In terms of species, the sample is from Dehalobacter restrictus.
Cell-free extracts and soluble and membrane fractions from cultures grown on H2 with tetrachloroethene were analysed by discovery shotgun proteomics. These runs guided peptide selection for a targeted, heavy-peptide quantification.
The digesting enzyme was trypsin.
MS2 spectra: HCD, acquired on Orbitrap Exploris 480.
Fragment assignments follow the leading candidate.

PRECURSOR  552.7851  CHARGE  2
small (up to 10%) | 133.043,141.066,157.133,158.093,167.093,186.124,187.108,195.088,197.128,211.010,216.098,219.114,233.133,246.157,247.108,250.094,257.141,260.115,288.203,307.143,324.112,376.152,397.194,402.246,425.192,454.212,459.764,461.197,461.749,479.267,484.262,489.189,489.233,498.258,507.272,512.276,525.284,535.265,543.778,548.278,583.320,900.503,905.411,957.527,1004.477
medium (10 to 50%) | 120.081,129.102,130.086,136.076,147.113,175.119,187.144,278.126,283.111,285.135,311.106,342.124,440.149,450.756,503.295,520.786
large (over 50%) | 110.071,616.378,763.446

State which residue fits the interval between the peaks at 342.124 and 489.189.
Gap: 147.065 | Match: phenylalanine (F) | Residue mass: 147.068

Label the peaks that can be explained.
110.071 = H immonium | 120.081 = F immonium | 141.066 = b2-64 | 158.093 = y1-17 | 167.093 = int. GH-28 | 175.119 = y1 | 195.088 = int. GH | 216.098 = int. TN | 257.141 = int. HF-28 | 278.126 = b3-64 | 285.135 = int. HF | 288.203 = y2 | 324.112 = b3-18 | 342.124 = b3 | 402.246 = y3 | 425.192 = b4-64 | 450.756 = y7^2+ | 461.197 = a4 | 479.267 = y8^2+ | 489.189 = b4 | 503.295 = y4 | 520.786 = prec-64^2+ | 543.778 = prec-18^2+ | 616.378 = y5 | 763.446 = y6 | 900.503 = y7 | 957.527 = y8

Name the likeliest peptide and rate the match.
{"M(+15.99)GHFLTNIR": "very high, 99%"}

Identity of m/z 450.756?
You are looking at y7^2+ at m/z 450.756, which corresponds to the last 7 residues (HFLTNIR), charge 2+.